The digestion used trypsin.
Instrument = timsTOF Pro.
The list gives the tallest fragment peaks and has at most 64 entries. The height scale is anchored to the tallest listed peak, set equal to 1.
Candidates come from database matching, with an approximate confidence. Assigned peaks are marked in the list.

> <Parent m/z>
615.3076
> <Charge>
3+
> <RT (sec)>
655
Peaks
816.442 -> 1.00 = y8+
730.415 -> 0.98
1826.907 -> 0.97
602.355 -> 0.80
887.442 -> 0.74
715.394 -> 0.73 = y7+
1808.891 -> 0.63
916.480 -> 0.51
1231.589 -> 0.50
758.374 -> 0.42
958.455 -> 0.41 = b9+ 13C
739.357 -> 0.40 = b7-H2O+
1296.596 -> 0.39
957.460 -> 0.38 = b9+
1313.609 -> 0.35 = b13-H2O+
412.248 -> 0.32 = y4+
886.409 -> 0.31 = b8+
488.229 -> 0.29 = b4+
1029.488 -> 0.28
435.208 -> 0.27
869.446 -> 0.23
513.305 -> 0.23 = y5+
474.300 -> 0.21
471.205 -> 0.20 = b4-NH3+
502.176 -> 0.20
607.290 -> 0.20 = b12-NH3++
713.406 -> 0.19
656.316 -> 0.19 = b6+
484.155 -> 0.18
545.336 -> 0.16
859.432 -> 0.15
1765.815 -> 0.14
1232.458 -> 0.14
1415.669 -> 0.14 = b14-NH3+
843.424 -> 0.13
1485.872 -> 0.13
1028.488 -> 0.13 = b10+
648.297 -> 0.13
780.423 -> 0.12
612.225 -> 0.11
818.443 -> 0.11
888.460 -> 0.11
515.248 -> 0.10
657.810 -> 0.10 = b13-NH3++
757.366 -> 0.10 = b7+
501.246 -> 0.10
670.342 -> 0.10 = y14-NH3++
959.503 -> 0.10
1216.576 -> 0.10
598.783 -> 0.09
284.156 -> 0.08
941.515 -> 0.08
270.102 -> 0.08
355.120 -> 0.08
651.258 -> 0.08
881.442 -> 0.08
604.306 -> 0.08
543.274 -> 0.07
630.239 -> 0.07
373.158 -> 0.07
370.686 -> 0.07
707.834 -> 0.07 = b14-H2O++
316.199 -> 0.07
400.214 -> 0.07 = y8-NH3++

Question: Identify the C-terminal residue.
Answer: K = lysine.

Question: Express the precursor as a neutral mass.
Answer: 1842.901 Da, from (m/z − 1.00728) × 3.

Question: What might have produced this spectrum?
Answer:
- KEETPATEAATTTTPPAK (0.99)

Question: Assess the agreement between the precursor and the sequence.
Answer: The calculated m/z is 615.3143, so the error is -10.9 ppm.

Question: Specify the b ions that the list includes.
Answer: b4, b6, b7, b8, b9 and b10.